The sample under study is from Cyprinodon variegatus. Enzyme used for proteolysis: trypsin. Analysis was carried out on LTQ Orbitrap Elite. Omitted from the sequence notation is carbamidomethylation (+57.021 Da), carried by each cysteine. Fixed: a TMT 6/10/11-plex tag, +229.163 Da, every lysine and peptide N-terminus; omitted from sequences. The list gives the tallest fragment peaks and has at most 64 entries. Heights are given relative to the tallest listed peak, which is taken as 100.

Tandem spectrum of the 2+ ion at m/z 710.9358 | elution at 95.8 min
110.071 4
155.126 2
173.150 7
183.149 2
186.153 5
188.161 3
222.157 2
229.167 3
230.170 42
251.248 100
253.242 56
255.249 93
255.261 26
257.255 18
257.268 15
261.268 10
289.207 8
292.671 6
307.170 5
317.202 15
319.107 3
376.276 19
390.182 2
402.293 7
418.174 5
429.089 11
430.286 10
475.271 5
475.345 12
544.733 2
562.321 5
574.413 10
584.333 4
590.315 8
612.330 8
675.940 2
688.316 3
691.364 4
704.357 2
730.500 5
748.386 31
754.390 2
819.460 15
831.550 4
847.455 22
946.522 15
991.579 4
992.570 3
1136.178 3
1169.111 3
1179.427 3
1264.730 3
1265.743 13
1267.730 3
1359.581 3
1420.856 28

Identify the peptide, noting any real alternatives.
SLCTGVVVK
Match confidence: 0.99

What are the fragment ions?
mz,ion
230.170,intact tag
748.386,b5
1420.856,p
847.455,b6
376.276,y1
317.202,b1
946.522,b7
819.460,a6
475.345,y2
574.413,y3
430.286,b2
590.315,b3
289.207,a1
402.293,a2
418.174,internal CTGV
730.500,y5
562.321,a3
691.364,b4
831.550,y6
991.579,y7
319.107,internal CTG

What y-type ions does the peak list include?
y1, y2, y3, y5, y6 and y7.

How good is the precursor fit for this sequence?
By calculation the m/z is 710.9335, which means an error of +3.2 ppm.

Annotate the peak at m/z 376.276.
m/z 376.276 = y1; the last residue (K), charge 1+.